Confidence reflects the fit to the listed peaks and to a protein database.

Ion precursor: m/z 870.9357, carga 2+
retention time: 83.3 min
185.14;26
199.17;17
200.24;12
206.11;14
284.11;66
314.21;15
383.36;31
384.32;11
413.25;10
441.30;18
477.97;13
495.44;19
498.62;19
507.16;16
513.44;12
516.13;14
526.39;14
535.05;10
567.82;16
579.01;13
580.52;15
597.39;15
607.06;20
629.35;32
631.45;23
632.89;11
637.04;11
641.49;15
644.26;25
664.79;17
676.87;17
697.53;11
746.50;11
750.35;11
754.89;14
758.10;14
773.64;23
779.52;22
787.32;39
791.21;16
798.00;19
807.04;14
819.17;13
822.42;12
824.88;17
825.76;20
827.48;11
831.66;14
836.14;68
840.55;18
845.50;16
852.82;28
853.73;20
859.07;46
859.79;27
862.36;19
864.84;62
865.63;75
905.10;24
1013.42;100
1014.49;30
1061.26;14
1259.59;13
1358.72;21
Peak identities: 1013.42: y9, 1259.59: y11 +DM, 1358.72: y12 +V, 185.14: b2 +AL, 284.11: b3 +V, 383.36: b4 +V, 597.39: b6 +VD, 384.32: b4 13C, 1014.49: y9 13C
Proposed sequence: ALVVVDMPFGSYEASR
ID confidence: strong
Calculated mass: 1739.8553 Da; Share of listed intensity explained: 22%; Bond coverage: 6 of 15; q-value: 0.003; Protein match: 3-methyl-2-oxobutanoate hydroxymethyltransferase (panB, A9W3L5); Protein positions: 84-99; Residues whose order the peaks leave open: A1-L2, P8-R16

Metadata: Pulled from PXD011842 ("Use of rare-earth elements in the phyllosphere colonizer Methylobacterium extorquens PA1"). Sample origin: Methylorubrum extorquens PA1. Sample conditions: strain: PA1; material: bacterial cells; setting: in planta (Arabidopsis thaliana phyllosphere). Protease for the digest: trypsin. The measurements used Orbitrap Fusion as the mass spectrometer and HCD for fragmentation. Expect fragment mass errors of up to 0.5 m/z.